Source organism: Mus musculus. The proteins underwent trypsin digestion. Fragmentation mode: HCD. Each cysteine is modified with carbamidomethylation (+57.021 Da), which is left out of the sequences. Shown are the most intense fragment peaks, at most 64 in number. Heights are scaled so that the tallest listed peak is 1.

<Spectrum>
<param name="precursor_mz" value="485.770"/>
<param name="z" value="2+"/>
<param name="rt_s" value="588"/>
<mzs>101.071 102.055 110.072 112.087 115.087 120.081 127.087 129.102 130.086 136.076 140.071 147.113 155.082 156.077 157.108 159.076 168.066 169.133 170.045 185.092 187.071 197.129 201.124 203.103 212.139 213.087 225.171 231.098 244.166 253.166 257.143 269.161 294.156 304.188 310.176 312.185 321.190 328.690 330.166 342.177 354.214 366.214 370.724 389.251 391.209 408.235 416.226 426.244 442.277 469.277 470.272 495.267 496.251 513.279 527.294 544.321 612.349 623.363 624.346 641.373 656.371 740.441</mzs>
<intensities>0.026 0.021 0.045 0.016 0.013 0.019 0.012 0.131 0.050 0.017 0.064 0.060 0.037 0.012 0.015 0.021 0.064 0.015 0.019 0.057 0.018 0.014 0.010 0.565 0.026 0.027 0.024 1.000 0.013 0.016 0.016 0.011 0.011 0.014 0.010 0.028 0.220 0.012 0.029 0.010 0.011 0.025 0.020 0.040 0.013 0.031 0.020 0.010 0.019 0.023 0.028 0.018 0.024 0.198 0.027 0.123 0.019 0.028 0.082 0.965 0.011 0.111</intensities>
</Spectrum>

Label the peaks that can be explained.
147.11: y1 +K | 544.32: y5 | 641.37: y6 +P | 321.19: y6++ | 740.44: y7 +V | 370.72: y7++ | 231.10: b2 +TE | 330.17: b3 +V | 129.10: y1-H2O | 130.09: y1-NH3 | 470.27: y4-NH3 | 527.29: y5-NH3 | 623.36: y6-H2O | 624.35: y6-NH3 | 312.19: y6-H2O++ | 426.24: y8-H2O++ | 213.09: b2-H2O | 203.10: a2 | 127.09: int. PG-CO | 155.08: int. PG | 169.13: int. VP-CO | 197.13: int. VP | 408.24: int. PGPR | 495.27: int. PGPRS | 102.06: imm. E | 112.09: imm. R-NH3

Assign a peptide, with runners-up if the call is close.
TEVPGPRSK
Confidence in the match: very strong
Next best: nothing close

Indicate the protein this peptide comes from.
4-aminobutyrate aminotransferase, mitochondrial (Abat, P61922), residues 48 to 56.

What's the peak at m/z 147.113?
Peak m/z 147.113 -> y1: the last residue (K), charge 1+.

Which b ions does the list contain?
b2 and b3.